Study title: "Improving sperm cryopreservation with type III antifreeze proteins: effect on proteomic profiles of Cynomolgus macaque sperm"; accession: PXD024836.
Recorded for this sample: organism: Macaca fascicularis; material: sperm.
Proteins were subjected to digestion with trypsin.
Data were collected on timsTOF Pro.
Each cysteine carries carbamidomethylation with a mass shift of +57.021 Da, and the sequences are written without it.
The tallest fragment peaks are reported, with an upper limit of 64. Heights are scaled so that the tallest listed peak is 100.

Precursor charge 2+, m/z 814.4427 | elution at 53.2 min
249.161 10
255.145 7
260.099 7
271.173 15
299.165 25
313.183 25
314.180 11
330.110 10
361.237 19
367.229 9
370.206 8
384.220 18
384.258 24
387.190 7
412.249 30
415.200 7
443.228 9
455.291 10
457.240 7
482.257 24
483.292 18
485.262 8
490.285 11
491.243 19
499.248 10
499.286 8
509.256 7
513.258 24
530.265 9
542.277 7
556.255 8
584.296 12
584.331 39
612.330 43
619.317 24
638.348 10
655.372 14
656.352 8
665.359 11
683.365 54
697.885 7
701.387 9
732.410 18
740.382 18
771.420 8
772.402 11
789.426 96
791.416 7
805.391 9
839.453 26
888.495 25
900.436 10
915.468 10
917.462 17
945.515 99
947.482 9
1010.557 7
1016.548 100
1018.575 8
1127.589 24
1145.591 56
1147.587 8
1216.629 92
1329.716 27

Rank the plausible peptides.
1. VAGALAEAGVGLEEITK [0.99]

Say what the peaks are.
  271.173 a4
  299.165 b4
  313.183 int. AGAL
  361.237 y3
  384.258 a5
  412.249 b5
  455.291 a6
  483.292 b6
  490.285 y4
  584.331 a7
  612.330 b7
  619.317 y5
  655.372 a8
  656.352 y13-H2O²⁺
  665.359 y13²⁺
  683.365 b8
  732.410 y6
  740.382 b9
  771.420 y7-H2O
  772.402 y7-NH3
  789.426 y7
  839.453 b10
  888.495 y8
  945.515 y9
  1016.548 y10
  1127.589 y11-H2O
  1145.591 y11
  1216.629 y12
  1329.716 y13

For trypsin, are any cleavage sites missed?
No missed cleavages.

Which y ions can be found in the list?
y3, y4, y5, y6, y7, y8, y9, y10, y11, y12 and y13.